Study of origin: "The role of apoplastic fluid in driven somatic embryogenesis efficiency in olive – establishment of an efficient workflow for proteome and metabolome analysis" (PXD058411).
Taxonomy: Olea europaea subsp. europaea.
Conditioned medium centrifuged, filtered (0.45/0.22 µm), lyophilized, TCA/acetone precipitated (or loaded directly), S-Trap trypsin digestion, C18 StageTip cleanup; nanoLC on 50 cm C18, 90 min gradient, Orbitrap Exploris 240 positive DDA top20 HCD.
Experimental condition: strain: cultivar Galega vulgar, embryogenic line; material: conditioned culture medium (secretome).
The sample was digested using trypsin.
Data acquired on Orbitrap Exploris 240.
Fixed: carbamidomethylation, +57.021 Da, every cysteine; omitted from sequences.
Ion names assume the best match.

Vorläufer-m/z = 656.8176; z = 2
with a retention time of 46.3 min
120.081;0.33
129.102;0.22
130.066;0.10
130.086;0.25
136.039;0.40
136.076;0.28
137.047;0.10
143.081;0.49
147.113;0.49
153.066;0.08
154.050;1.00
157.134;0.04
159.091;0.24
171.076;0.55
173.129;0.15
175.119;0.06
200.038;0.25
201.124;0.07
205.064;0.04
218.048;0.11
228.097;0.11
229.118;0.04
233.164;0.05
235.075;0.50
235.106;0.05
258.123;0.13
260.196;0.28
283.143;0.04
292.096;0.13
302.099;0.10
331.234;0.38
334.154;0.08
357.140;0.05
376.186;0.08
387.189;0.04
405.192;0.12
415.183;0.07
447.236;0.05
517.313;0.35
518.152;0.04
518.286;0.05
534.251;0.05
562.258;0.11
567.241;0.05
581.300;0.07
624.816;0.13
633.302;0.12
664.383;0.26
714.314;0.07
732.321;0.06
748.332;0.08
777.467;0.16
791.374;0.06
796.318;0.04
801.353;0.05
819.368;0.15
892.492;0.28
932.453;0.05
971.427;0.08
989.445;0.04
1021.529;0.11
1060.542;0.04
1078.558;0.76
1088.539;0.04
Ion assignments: y1 +K at 147.113; y2 +I at 260.196; y3 +A at 331.234; y4 +W at 517.313; y5 +F at 664.383; y6 +L at 777.467; y7 +D at 892.492; y8 +E at 1021.529; y9 +G at 1078.558; b2 +SM[Oxidation] at 235.075; b3 +G at 292.096; b7 at 796.318; y1-H2O at 129.102; y1-NH3 at 130.086; y9-H2O at 1060.542; b2-CH4SO at 171.076; b3-CH4SO at 228.097; b4-CH4SO at 357.140; b5-H2O at 518.152; b7-CH4SO at 732.321; parent-CH4SO++ at 624.816; internal DL-CO at 201.124; internal M[Oxidation]G at 205.064; internal DL at 229.118; internal WA at 258.123; internal GED at 302.099; internal FW at 334.154; internal DLF at 376.186; internal FWA at 405.192; internal GEDL at 415.183; internal LFW at 447.236; imm. F at 120.081; imm. W at 159.091
Sequence: SM[Oxidation]GEDLFWAIK, confident
PTMs: oxidation on M2
Molecular formula: C60H89N13O18S
Calculated monoisotopic mass: 1311.6169 Da
Mass error: +2.8 ppm
Share of listed intensity explained: 60%
Organism: Olea europaea